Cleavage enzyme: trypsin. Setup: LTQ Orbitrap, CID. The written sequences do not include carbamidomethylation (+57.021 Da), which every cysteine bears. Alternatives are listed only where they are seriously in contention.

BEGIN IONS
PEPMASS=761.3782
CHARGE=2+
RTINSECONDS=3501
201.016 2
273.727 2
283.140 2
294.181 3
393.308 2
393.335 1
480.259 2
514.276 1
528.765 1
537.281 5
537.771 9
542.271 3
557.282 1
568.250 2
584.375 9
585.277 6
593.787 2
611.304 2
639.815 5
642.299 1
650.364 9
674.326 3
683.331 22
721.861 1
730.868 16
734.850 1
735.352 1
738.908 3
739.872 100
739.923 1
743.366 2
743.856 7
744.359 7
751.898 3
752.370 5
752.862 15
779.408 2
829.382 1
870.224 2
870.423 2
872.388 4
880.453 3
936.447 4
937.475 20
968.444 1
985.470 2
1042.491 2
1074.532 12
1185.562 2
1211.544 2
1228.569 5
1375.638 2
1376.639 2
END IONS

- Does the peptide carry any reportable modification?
  Yes - carbamylation on the N-terminus.

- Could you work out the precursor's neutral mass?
  Take the m/z, subtract 1.00728, multiply what remains by 2, and you get 1520.742 Da.

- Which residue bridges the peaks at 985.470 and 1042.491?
  Gap 57.021: glycine (G), residue mass 57.021.

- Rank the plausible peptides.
  (carb)-LSGFHGTELGWFK, fairly high, 85%

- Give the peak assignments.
  283.140 b3-H2O | 294.181 y2 | 480.259 y3 | 528.765 y9-H2O²⁺ | 537.281 y4 | 537.771 y9²⁺ | 557.282 a5 | 585.277 b5 | 611.304 y10²⁺ | 639.815 y11²⁺ | 642.299 b6 | 650.364 y5 | 674.326 y12-H2O²⁺ | 683.331 y12²⁺ | 752.370 precursor-H2O²⁺ | 752.862 precursor-NH3²⁺ | 779.408 y6 | 872.388 b8 | 880.453 y7 | 937.475 y8 | 985.470 b9 | 1042.491 b10 | 1074.532 y9 | 1228.569 b11 | 1375.638 b12 | 1376.639 b12 iso1

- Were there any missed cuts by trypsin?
  No site was missed.

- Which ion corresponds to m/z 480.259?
  At m/z 480.259 the ion is y3, which denotes the last 3 residues (WFK), charge 1+.

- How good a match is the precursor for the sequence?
  Calculated m/z: 761.3779; error: +0.4 ppm.